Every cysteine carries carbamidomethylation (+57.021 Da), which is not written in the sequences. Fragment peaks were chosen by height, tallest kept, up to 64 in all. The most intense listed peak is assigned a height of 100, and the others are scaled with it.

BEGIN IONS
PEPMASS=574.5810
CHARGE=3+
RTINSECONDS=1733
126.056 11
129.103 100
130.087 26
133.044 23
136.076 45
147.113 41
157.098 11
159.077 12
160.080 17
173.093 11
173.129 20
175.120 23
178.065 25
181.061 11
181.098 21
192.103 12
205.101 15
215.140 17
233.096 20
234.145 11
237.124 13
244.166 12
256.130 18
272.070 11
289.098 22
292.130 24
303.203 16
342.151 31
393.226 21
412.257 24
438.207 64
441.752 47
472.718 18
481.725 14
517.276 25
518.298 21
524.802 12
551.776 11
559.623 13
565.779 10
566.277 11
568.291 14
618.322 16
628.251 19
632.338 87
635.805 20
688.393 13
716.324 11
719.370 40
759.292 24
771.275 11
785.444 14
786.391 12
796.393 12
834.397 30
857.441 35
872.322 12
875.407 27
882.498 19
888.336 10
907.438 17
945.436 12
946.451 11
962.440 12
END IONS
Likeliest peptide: MTSHNGMEDSGGGGTGVK
Probability correct: 99%
Chemical formula: C66H108N22O28S2; Calculated mass: 1720.7145 Da; Cleavages seen: 9 of 17; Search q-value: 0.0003; Residues whose order the peaks leave open: M1-T2, S3-G6, G13-T15, G16-V17
Fragment annotation: 129.103 y1-18, 130.087 y1-17, 147.113 y1, 205.101 a2, 233.096 b2, 292.130 a3, 303.203 y3, 518.298 y6, 628.251 b6, 632.338 y8, 719.370 y9, 759.292 b7, 834.397 y10, 888.336 b8, 945.436 y11-18

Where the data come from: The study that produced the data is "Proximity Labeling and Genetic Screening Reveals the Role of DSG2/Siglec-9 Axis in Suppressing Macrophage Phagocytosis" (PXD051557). The sample originates from Homo sapiens. Conditions of this sample: strain: A375 melanoma cell line; material: cells; extract: streptavidin enrichment of biotinylated proteins. The digesting enzyme was trypsin. Instrument and fragmentation method: Q Exactive, HCD.